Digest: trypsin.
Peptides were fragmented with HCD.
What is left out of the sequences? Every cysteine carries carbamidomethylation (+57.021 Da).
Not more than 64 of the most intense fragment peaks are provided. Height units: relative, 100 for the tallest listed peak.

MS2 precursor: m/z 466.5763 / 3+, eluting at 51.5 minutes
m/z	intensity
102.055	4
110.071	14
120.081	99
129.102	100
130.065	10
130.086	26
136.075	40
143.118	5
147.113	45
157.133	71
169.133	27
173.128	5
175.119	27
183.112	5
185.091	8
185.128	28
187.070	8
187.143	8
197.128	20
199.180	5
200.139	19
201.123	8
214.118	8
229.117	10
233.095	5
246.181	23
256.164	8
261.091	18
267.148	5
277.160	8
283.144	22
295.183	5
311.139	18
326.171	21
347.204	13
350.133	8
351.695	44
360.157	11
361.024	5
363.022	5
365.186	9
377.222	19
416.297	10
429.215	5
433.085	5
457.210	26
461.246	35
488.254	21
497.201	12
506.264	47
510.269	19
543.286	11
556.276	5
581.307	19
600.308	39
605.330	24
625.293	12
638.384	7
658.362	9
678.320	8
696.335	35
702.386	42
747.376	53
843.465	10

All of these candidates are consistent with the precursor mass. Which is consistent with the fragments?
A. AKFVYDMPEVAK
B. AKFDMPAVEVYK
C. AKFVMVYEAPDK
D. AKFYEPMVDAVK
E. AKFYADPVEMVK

The answer is E.

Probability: 99%
Peak identities:
| m/z | ion |
|---|---|
| 102.055 | Imm-E |
| 120.081 | Imm-F |
| 129.102 | y1-H2O |
| 130.086 | y1-NH3 |
| 136.075 | Imm-Y |
| 147.113 | y1 |
| 169.133 | int(PV-CO) |
| 183.112 | b2-NH3 |
| 187.070 | int(AD) |
| 197.128 | int(PV) |
| 200.139 | b2 |
| 201.123 | int(VE-CO) |
| 229.117 | int(VE) |
| 233.095 | int(EM-CO) |
| 246.181 | y2 |
| 261.091 | int(EM) |
| 283.144 | int(FY-CO) |
| 311.139 | int(FY) |
| 326.171 | int(PVE) |
| 347.204 | b3 |
| 350.133 | int(YAD) |
| 351.695 | y6++ |
| 360.157 | int(VEM) |
| 377.222 | y3 |
| 457.210 | int(PVEM) |
| 488.254 | y4-H2O |
| 497.201 | int(FYAD) |
| 506.264 | y4 |
| 510.269 | b4 |
| 556.276 | int(PVEMV) |
| 581.307 | b5 |
| 605.330 | y5 |
| 678.320 | b6-H2O |
| 696.335 | b6 |
| 702.386 | y6 |